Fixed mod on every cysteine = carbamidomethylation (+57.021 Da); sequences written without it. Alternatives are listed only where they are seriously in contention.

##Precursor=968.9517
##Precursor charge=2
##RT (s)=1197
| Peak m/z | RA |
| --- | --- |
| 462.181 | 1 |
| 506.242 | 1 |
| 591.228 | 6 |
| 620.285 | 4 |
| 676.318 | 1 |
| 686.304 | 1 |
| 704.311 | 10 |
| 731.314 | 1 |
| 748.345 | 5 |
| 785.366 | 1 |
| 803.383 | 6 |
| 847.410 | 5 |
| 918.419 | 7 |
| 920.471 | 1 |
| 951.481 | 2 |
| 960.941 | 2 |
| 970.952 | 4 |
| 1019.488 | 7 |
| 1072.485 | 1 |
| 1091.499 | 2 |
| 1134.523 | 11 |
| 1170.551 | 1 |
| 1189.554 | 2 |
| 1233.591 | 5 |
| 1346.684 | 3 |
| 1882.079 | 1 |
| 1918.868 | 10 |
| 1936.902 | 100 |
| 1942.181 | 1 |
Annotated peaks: 462.18 b5, 506.24 y4, 591.23 b6, 620.29 y5, 676.32 a7, 686.30 b7-H2O, 704.31 b7, 731.31 y6-NH3, 748.35 y6, 785.37 b8-H2O, 803.38 b8, 847.41 y7, 918.42 b9, 1019.49 y9, 1072.49 b11-H2O, 1134.52 y10, 1189.55 b12, 1233.59 y11, 1346.68 y12, 1936.90 precursor
Candidate peptides:
- TSSDAEIVDTAVQNCQAK, probability 99%
Elemental formula: C77H129N23O33S | Explained intensity: 89% | Bond coverage: 9 of 17 | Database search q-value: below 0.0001 | Order not shown by the fragments: T1-A5, T10-A11, C15-K18

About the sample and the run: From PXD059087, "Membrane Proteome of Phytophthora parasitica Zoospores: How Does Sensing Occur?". Species of origin: Phytophthora nicotianae. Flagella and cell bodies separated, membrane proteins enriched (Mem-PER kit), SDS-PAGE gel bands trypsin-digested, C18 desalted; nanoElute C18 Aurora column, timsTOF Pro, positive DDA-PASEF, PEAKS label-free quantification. The proteins were cleaved with trypsin. Measured on timsTOF Pro.